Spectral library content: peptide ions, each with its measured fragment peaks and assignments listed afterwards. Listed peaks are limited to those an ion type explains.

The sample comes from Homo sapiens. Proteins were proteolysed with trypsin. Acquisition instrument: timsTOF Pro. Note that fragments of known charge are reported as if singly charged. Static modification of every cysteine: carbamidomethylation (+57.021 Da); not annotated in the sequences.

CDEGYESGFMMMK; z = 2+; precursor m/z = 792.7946
248.069		8 (a2)
276.065		22 (b2)
377.114		8 (a3)
405.106		31 (b3)
409.192		37 (y3)
462.128		42 (b4)
590.737		9 (y10 2+)
597.199		38 (a5)
607.187		9 (b5-H2O)
625.194		27 (b5)
687.315		6 (y5)
736.225		11 (b6-H2O)
744.326		32 (y6)
784.292		20 (prec-NH3 2+)
831.358		76 (y7)
898.286		7 (b8)
942.380		13 (y8-H2O)
960.403		100 (y8)
1123.470		26 (y9)
1180.482		51 (y10)
1291.525		5 (y11-H2O)
1309.531		13 (y11)
1584.587		79 (prec)
How sure: 0.99

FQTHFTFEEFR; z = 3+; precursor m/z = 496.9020
322.186		15 (y2)
434.208		16 (y3-NH3)
547.760		40 (y8-H2O 2+)
580.275		91 (y4)
607.283		17 (y9 2+)
727.335		100 (y5)
762.361		33 (b6)
828.395		25 (y6)
975.474		60 (y7)
How sure: 0.99

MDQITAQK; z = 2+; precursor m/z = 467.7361
258.140		7 (y2-NH3)
275.170		2 (y2)
346.208		13 (y3)
358.104		5 (b3-NH3)
375.134		15 (b3)
430.227		5 (y4-NH3)
447.256		66 (y4)
560.339		52 (y5)
572.240		3 (b5-NH3)
670.388		23 (y6-H2O)
671.377		51 (y6-NH3)
688.401		41 (y6)
786.399		22 (y7-NH3)
803.432		100 (y7)
How sure: 0.99

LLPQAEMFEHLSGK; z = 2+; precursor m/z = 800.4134
251.151		1 (int(HL))
291.162		4 (y3)
404.246		1 (y4)
426.198		2 (int(PQAE))
541.298		2 (y5)
670.360		2 (y6)
817.432		11 (y7)
931.419		2 (y8-NH3)
948.462		7 (y8)
1060.488		4 (y9-NH3)
1077.512		9 (y9)
1148.543		17 (y10)
1258.584		6 (y11-H2O)
1276.601		7 (y11)
1355.633		7 (y12-H2O)
1373.652		100 (y12)
How sure: 0.99